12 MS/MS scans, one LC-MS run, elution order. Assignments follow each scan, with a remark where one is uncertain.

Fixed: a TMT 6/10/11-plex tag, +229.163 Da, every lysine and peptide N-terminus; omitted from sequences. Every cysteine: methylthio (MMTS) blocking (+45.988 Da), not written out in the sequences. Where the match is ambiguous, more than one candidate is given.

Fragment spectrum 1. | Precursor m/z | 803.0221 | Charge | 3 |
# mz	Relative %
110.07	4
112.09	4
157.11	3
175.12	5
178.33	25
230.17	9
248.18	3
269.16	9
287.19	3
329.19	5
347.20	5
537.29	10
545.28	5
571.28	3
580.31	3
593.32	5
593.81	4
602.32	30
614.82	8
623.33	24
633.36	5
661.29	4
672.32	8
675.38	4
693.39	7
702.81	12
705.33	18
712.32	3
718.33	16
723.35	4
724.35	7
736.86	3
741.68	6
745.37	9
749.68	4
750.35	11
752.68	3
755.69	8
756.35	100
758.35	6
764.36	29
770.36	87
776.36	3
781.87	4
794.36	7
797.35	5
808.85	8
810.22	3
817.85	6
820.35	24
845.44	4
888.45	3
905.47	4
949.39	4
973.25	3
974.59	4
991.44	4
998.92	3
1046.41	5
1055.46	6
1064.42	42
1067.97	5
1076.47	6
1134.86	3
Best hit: GSSEDDEDTRT[Phospho]PDRHAPGR (0.98)
Backbone bonds with an ion: 11 of 18 | Protein's organism: Mus musculus | Measured neutral mass: 2406.044 Da | Order not fixed by the main ion series: S2-D5, T9-R10, P12-D13, H15-A16, P17-G18
Interpreted peaks: y1 = 175.12; y3 = 329.19; y5 = 537.29; y6 = 693.39; y6(2+) = 347.20; y8 = 905.47; y11(2+) = 672.32; y13(2+) = 794.36; b1 = 287.19; b5 = 705.33; b6 = 820.35; b7 = 949.39; b8 = 1064.42; b10(2+) = 661.29; y1-H2O = 157.11; y8-NH3 = 888.45; y11-H3PO4(2+) = 623.33; y13-H3PO4(2+) = 745.37; b8-H2O = 1046.41; b11-H3PO4(2+) = 702.81; b13-H3PO4(2+) = 808.85; parent-H3PO4(3+) = 770.36; parent-NH3(3+) = 797.35; imm. H = 110.07; imm. R-NH3 = 112.09; tag ion = 230.17

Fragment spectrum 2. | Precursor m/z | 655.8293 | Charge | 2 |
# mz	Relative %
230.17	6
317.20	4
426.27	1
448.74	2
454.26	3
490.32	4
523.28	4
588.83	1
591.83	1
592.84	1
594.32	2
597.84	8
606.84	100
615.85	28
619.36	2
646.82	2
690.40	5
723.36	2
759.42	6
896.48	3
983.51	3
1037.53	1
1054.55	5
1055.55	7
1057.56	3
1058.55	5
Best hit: SHS[Phospho]AEGGK (0.99)
Backbone bonds with an ion: 5 of 7 | Protein's organism: Mus musculus | Measured neutral mass: 1309.644 Da | Order not fixed by the main ion series: G6-K8
Interpreted peaks: y3 = 490.32; y4 = 619.36; y5 = 690.40; b1 = 317.20; b2 = 454.26; y6-H3PO4 = 759.42; y7-H3PO4 = 896.48; y7-H3PO4(2+) = 448.74; b3-H3PO4 = 523.28; b4-H3PO4 = 594.32; b5-H3PO4 = 723.36; a2 = 426.27; parent-H3PO4(2+) = 606.84; parent-H2O(2+) = 646.82; tag ion = 230.17

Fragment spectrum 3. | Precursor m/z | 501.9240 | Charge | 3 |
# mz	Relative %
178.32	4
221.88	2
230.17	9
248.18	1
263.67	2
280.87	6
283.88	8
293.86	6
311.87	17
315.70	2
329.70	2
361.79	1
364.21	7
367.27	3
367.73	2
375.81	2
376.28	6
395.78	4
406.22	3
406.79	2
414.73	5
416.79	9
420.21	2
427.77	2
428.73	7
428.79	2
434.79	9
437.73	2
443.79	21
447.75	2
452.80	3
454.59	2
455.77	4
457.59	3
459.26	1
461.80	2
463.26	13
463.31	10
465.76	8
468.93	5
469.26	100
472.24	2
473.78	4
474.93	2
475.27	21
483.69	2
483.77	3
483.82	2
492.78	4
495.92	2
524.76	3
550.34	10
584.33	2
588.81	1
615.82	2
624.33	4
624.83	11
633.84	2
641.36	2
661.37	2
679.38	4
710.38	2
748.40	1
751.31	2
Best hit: RGTGGS[Phospho]ESSK (0.98)
Backbone bonds with an ion: 5 of 9 | Measured neutral mass: 1502.750 Da | Order not fixed by the main ion series: R1-G5
Interpreted peaks: y1 = 376.28; y2 = 463.31; y3 = 550.34; y4 = 679.38; b5(2+) = 329.70; y4-H2O = 661.37; y5-H3PO4 = 748.40; b3-H2O(2+) = 263.67; b4-NH3 = 584.33; b5-NH3 = 641.36; b6-H3PO4(2+) = 364.21; b7-H3PO4(2+) = 428.73; b8-H3PO4(2+) = 472.24; parent-H3PO4(3+) = 469.26; parent-H2O(3+) = 495.92; tag ion = 230.17

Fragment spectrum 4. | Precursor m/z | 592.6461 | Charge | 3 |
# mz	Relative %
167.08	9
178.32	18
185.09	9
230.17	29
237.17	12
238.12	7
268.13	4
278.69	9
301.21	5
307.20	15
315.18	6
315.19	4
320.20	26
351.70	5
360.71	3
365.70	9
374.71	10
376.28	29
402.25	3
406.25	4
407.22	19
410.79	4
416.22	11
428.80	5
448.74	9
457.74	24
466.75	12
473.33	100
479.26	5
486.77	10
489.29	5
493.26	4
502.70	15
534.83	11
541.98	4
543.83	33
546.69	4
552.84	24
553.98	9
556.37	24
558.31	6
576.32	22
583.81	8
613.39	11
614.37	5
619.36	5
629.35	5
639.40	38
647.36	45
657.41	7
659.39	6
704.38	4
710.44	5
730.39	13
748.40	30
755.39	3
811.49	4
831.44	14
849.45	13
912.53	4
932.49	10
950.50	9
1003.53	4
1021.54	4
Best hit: ATSSATTTATT[Phospho]PK (0.98)
Backbone bonds with an ion: 11 of 12 | Protein's organism: Mus musculus | Measured neutral mass: 1774.916 Da | Order not fixed by the main ion series: T10-T11
Interpreted peaks: y1 = 376.28; y2 = 473.33; y2(2+) = 237.17; y4 = 755.39; b1 = 301.21; b2 = 402.25; b3 = 489.29; b4 = 576.32; b5 = 647.36; b6 = 748.40; b7 = 849.45; b8 = 950.50; b9 = 1021.54; y3-H3PO4 = 556.37; y3-H3PO4(2+) = 278.69; y4-H3PO4 = 657.41; b4-H2O = 558.31; b5-H2O = 629.35; b6-H2O = 730.39; b7-H2O = 831.44; b8-H2O = 932.49; b9-H2O = 1003.53; a5 = 619.36; tag ion = 230.17

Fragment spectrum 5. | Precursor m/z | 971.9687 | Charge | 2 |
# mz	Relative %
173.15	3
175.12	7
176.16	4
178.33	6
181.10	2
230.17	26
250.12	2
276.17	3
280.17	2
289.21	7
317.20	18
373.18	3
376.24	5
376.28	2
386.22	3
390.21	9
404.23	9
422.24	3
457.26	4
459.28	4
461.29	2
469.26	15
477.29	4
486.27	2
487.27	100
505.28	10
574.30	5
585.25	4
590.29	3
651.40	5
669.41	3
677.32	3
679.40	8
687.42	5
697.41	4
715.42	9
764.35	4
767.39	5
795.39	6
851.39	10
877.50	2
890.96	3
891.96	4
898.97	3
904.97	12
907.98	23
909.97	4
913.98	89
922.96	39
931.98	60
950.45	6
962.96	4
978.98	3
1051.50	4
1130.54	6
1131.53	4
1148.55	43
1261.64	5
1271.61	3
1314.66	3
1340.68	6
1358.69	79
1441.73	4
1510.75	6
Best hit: SST[Phospho]PLPTVSSSAENTR (0.99)
Backbone bonds with an ion: 14 of 15 | Protein's organism: Mus musculus | Measured neutral mass: 1941.923 Da | Order not fixed by the main ion series: A12-E13
Interpreted peaks: y1 = 175.12; y2 = 276.17; y3 = 390.21; y5 = 590.29; y6 = 677.32; y7 = 764.35; y8 = 851.39; y9 = 950.45; y10 = 1051.50; y11 = 1148.55; y12 = 1261.64; y13 = 1358.69; b1 = 317.20; b2 = 404.23; b3 = 585.25; b5 = 795.39; y3-NH3 = 373.18; y11-H2O = 1130.54; y11-NH3 = 1131.53; y13-H2O = 1340.68; y14-H3PO4 = 1441.73; b2-H2O = 386.22; b3-H3PO4 = 487.27; b5-H3PO4 = 697.41; a1 = 289.21; a2 = 376.24; a5 = 767.39; parent-H2O(2+) = 962.96; tag ion = 230.17

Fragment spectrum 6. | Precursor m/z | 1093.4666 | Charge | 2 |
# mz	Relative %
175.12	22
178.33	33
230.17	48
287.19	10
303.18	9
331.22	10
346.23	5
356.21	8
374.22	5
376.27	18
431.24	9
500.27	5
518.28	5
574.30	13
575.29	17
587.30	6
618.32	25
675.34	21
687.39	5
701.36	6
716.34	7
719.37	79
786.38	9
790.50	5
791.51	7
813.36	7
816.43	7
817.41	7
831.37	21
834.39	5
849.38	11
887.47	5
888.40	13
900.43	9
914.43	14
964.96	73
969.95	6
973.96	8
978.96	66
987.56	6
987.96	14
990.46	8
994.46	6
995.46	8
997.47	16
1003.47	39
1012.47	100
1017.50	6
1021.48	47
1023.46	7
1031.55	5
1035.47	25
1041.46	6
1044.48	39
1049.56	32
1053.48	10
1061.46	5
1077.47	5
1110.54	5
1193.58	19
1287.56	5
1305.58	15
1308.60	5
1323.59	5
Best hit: GSGSS[Phospho]EDM[Oxidation]YLDTPTSASR (0.90) / GSGS[Phospho]SEDM[Oxidation]YLDTPTSASR (0.05)
Backbone bonds with an ion: 9 of 17 | Protein's organism: Mus musculus | Measured neutral mass: 2184.919 Da | Order not fixed by the main ion series: S5-M8, Y9-L10, P13-S17
Interpreted peaks (top candidate): y1 = 175.12; y6 = 618.32; y7 = 719.37; y8 = 834.39; y10 = 1110.54; b1 = 287.19; b2 = 374.22; b3 = 431.24; b4 = 518.28; y7-H2O = 701.36; y11-CH4SO = 1193.58; y12-CH4SO = 1308.60; b2-H2O = 356.21; b4-H2O = 500.27; b5-H3PO4 = 587.30; b6-H3PO4 = 716.34; b7-H3PO4 = 831.37; a2 = 346.23; parent-H3PO4(2+) = 1044.48; parent-CH4SO(2+) = 1061.46; tag ion = 230.17

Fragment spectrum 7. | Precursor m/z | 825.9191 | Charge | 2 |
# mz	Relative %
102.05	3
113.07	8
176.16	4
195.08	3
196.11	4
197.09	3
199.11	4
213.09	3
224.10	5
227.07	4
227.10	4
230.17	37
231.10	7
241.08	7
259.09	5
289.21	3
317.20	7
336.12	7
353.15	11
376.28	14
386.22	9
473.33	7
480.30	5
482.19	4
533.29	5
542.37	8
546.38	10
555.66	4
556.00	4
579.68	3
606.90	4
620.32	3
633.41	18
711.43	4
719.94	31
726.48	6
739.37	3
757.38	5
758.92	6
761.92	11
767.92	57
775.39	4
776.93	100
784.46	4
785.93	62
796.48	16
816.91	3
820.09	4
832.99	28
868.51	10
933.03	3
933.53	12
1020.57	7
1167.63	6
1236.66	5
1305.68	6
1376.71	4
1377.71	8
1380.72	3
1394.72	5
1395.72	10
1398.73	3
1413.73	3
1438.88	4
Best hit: SS[Phospho]FSHYSGLK (0.98)
Backbone bonds with an ion: 8 of 9 | Protein's organism: Mus musculus | Measured neutral mass: 1649.824 Da | Order not fixed by the main ion series: G8-L9
Interpreted peaks: y1 = 376.28; y3 = 546.38; y4 = 633.41; y5 = 796.48; y6 = 933.53; y7 = 1020.57; y8 = 1167.63; b1 = 317.20; y9-H3PO4 = 1236.66; b2-H3PO4 = 386.22; b3-H3PO4 = 533.29; b4-H3PO4 = 620.32; b5-H3PO4 = 757.38; a1 = 289.21; parent-H3PO4(2+) = 776.93; parent-H2O(2+) = 816.91; tag ion = 230.17

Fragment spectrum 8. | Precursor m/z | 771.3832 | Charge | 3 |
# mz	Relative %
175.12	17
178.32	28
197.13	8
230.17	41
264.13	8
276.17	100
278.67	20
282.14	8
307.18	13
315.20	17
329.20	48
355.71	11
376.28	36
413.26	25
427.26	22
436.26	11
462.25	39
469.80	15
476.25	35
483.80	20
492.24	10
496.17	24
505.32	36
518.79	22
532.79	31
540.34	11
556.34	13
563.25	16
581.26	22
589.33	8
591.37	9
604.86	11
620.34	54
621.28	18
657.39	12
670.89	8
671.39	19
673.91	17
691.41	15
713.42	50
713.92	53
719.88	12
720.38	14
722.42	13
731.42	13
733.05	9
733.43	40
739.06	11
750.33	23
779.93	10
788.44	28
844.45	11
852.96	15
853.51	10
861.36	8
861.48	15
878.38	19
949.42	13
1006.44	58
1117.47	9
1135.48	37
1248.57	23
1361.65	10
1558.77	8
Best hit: RTS[Phospho]TPVILEGAQEETDTR (0.70) / RTST[Phospho]PVILEGAQEETDTR (0.15) / RT[Phospho]STPVILEGAQEETDTR (0.15)
Protein's organism: Mus musculus | Measured neutral mass: 2311.128 Da
Interpreted peaks (top candidate): y1 = 175.12; y2 = 276.17; y4 = 492.24; y5 = 621.28; y6 = 750.33; y7 = 878.38; y8 = 949.42; y9 = 1006.44; y10 = 1135.48; y11 = 1248.57; y12 = 1361.65; b6(2+) = 476.25; b7(2+) = 532.79; b8(2+) = 589.33; y7-NH3 = 861.36; y10-H2O = 1117.47; b3-H3PO4 = 556.34; b3-H3PO4(2+) = 278.67; b4-H3PO4 = 657.39; b4-H3PO4(2+) = 329.20; b6-H3PO4 = 853.51; b6-H3PO4(2+) = 427.26; b7-H3PO4(2+) = 483.80; b8-H3PO4(2+) = 540.34; b9-H3PO4(2+) = 604.86; int. PV = 197.13; tag ion = 230.17

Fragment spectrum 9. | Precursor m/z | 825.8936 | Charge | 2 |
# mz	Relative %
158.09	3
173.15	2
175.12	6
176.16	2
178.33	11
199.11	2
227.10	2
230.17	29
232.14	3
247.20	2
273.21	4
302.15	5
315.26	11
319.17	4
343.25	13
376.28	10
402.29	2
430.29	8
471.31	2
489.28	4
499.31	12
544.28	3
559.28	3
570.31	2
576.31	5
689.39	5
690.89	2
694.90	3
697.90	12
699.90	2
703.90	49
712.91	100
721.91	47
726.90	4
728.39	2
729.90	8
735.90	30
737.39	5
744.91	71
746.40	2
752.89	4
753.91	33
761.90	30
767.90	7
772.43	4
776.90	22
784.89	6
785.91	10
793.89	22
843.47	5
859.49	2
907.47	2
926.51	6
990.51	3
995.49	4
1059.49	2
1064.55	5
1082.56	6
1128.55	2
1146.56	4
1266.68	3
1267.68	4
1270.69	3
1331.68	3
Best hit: LSS[Phospho]M[Oxidation]AM[Oxidation]ISGLSGR (0.98)
Backbone bonds with an ion: 9 of 12 | Protein's organism: Mus musculus | Measured neutral mass: 1649.773 Da | Order not fixed by the main ion series: S3-M4, A5-M6, G9-L10
Interpreted peaks: y1 = 175.12; y2 = 232.14; y3 = 319.17; y5 = 489.28; y6 = 576.31; y7 = 689.39; y9 = 907.47; b1 = 343.25; b2 = 430.29; y1-NH3 = 158.09; y3-NH3 = 302.15; y6-NH3 = 559.28; y8-CH4SO = 772.43; y9-CH4SO = 843.47; y10-CH4SO = 990.51; b3-H3PO4 = 499.31; a1 = 315.26; a2 = 402.29; parent-H3PO4(2+) = 776.90; parent-CH4SO(2+) = 793.89; tag ion = 230.17

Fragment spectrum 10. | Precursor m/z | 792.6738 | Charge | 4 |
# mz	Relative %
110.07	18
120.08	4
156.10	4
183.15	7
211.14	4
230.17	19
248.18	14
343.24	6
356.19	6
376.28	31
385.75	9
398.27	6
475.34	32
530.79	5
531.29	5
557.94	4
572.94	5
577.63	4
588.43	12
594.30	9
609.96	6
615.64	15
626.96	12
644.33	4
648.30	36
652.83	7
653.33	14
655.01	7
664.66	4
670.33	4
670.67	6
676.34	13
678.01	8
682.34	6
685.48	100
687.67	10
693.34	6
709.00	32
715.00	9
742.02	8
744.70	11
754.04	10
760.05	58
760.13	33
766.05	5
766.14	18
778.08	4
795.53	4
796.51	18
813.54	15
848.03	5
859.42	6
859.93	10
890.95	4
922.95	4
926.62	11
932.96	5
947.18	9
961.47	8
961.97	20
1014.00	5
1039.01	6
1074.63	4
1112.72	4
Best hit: NKS[Phospho]TSSAM[Oxidation]GGSHQDLSVIQPIVK (0.60) / NKSTSSAM[Oxidation]GGS[Phospho]HQDLSVIQPIVK (0.15) / NKSTS[Phospho]SAM[Oxidation]GGSHQDLSVIQPIVK (0.10) / NKSTSS[Phospho]AM[Oxidation]GGSHQDLSVIQPIVK (0.10)
Protein's organism: Mus musculus | Measured neutral mass: 3166.666 Da
Interpreted peaks (top candidate): y1 = 376.28; y2 = 475.34; y3 = 588.43; y4 = 685.48; y4(2+) = 343.24; y5 = 813.54; y6 = 926.62; y8 = 1112.72; b14(3+) = 648.30; b16(3+) = 715.00; y5-NH3 = 796.51; b3-H3PO4(2+) = 385.75; b14-H3PO4(2+) = 922.95; imm. H = 110.07; tag ion = 230.17

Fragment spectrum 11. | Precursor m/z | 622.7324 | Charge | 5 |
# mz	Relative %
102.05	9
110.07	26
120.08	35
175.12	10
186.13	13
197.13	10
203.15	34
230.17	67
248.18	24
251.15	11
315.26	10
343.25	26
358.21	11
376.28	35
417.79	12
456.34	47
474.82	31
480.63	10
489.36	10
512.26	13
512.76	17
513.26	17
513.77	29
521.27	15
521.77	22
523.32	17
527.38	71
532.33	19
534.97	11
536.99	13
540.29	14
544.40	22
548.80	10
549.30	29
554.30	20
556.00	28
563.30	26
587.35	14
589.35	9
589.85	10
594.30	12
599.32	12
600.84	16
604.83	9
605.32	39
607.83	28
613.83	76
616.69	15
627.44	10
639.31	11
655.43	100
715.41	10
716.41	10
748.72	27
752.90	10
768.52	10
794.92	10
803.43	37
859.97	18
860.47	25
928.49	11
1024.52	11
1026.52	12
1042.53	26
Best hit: ILAQITGTEHLTES[Phospho]ENDNTKK (0.90) / ILAQITGTEHLT[Phospho]ESENDNTKK (0.05)
Backbone bonds with an ion: 10 of 20 | Protein's organism: Mus musculus | Measured neutral mass: 3108.626 Da | Order not fixed by the main ion series: T6-E15, T19-K20
Interpreted peaks (top candidate): y1 = 376.28; y3(2+) = 417.79; y4(2+) = 474.82; y5(2+) = 532.33; y6(2+) = 589.35; b1 = 343.25; b2 = 456.34; b3 = 527.38; b4 = 655.43; b5 = 768.52; y5-H2O(2+) = 523.32; y9-H3PO4(2+) = 752.90; y10-H3PO4(2+) = 803.43; y11-H3PO4(2+) = 859.97; a1 = 315.26; a4 = 627.44; imm. E = 102.05; imm. H = 110.07; tag ion = 230.17; y6(2+) 13C = 589.85; y11-H3PO4(2+) 13C = 860.47

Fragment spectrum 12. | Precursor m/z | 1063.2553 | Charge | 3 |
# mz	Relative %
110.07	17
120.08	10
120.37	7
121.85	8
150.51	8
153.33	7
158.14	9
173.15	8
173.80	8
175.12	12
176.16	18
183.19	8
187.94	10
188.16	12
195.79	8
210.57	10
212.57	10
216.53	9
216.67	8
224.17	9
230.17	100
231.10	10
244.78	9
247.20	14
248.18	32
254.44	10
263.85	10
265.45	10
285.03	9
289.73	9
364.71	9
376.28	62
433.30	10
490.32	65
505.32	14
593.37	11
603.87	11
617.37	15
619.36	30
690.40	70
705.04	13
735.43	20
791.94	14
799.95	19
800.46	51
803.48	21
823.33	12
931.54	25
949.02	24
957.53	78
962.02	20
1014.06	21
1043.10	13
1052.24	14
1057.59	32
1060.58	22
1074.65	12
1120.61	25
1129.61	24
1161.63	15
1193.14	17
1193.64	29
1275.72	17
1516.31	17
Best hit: RENKNLQQEISDLTEQIAEGGK (0.99)
Backbone bonds with an ion: 12 of 21 | Measured neutral mass: 3186.744 Da | Order not fixed by the main ion series: R1-Q8, I10-D12
Interpreted peaks: y1 = 376.28; y2 = 433.30; y3 = 490.32; y4 = 619.36; y5 = 690.40; y6 = 803.48; y7 = 931.54; y8 = 1060.58; y9 = 1161.63; b8(2+) = 735.43; b9(2+) = 799.95; b12(2+) = 957.53; b13(2+) = 1014.06; b16(2+) = 1193.14; b12-NH3(2+) = 949.02; b15-NH3(2+) = 1120.61; parent-NH3(3+) = 1057.59; int. TE = 231.10; tag ion = 230.17; b16(2+) 13C = 1193.64

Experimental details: Sample organism: Mus musculus. The sample: strain: C57BL/6J; material: quadriceps muscle; extract: TiO2 phosphopeptide enrichment (acetyl-lysine flow-through); sex: male; mixed groups: young, aged, aged + Corylin, pooled reference. Proteolysis was carried out with trypsin. Which instrument? Orbitrap Fusion Lumos.